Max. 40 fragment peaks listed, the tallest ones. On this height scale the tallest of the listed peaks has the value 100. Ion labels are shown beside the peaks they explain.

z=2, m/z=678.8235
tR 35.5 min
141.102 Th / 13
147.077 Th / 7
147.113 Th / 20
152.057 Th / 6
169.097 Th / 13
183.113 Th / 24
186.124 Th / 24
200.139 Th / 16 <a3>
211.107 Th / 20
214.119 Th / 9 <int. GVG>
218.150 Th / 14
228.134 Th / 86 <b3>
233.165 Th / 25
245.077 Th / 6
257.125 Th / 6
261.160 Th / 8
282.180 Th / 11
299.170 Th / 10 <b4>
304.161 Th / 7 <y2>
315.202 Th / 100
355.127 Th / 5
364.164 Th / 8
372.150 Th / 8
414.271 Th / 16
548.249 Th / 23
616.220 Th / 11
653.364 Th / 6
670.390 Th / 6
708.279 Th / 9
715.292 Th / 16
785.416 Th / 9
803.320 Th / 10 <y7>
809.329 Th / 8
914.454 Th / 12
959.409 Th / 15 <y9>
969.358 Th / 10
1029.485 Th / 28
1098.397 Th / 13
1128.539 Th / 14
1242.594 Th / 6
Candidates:
  VGAAVGVGPDN[Deamidated]DER: 60%

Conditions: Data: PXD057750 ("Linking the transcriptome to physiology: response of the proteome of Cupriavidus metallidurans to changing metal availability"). The sample analysed here came from Cupriavidus metallidurans CH34. Conditions of this sample: medium: Tris-buffered mineral salt medium with sodium gluconate. The proteins had been digested by trypsin. The instrument was Orbitrap Exploris 480, and the fragmentation method was HCD.